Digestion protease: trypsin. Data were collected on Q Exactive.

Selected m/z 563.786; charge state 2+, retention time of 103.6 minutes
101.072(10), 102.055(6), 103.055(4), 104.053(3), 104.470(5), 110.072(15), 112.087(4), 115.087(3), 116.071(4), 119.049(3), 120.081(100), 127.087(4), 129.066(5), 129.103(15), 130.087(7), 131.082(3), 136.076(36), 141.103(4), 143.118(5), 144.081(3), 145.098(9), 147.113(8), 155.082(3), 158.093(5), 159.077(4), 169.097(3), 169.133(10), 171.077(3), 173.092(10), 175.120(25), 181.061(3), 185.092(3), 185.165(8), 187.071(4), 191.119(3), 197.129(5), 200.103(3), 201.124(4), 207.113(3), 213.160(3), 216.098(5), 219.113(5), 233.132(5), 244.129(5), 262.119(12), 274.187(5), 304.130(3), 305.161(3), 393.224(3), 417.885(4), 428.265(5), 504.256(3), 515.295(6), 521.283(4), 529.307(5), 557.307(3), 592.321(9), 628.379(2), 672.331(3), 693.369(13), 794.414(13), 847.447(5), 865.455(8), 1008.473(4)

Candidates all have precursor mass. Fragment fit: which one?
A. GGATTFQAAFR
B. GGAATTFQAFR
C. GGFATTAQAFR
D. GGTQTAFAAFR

C, namely GGFATTAQAFR.

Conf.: secure, 99%
Peak identities: 120.081 imm. F, 175.120 y1, 693.369 y6, 794.414 y7, 262.119 b3, 173.092 int AT, 101.072 imm. Q, 145.098 int AT-28, 592.321 y5, 865.455 y8, 158.093 y1-17, 847.447 y8-18, 219.113 int FA, 112.087 imm. R-17, 521.283 y4, 155.082 int AT-18, 191.119 int FA-28, 305.161 y2-17, 200.103 int AQ, 504.256 y4-17, 393.224 y3